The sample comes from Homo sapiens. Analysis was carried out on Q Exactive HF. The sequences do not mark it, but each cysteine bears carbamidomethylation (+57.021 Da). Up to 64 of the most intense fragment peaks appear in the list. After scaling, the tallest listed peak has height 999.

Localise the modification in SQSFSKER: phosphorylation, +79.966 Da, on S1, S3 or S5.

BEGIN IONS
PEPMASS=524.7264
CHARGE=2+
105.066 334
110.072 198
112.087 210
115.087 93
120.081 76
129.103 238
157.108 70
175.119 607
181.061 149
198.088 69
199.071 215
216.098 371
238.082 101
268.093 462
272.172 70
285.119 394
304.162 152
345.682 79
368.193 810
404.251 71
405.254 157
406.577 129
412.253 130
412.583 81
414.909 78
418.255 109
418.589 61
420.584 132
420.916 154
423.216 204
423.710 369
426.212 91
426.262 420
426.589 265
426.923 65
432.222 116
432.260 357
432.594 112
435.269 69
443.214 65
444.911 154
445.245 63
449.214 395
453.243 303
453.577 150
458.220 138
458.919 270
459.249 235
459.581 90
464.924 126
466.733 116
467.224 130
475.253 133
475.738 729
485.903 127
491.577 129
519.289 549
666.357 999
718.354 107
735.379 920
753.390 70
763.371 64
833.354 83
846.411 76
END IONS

Site = S3; peptide = SQS(+79.97)FSKER. The ion evidence from b2 at 216.098 and y6 at 833.354 matches a modified S3 and not a modification on S1. The site that agrees with y4 at 519.289 and y5 at 666.357 is S3 and not S5.

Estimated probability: 0.99
Labelled peaks: 112.09 is immonium R-NH3; 120.08 is immonium F; 157.11 is y1-H2O; 175.12 is y1; 198.09 is b2-H2O; 199.07 is b2-NH3; 216.10 is b2; 285.12 is b3-H3PO4; 304.16 is y2; 368.19 is y6-H3PO4++; 432.22 is y7-H3PO4++; 432.26 is y3; 475.74 is parent-H3PO4++; 519.29 is y4; 666.36 is y5; 735.38 is y6-H3PO4; 833.35 is y6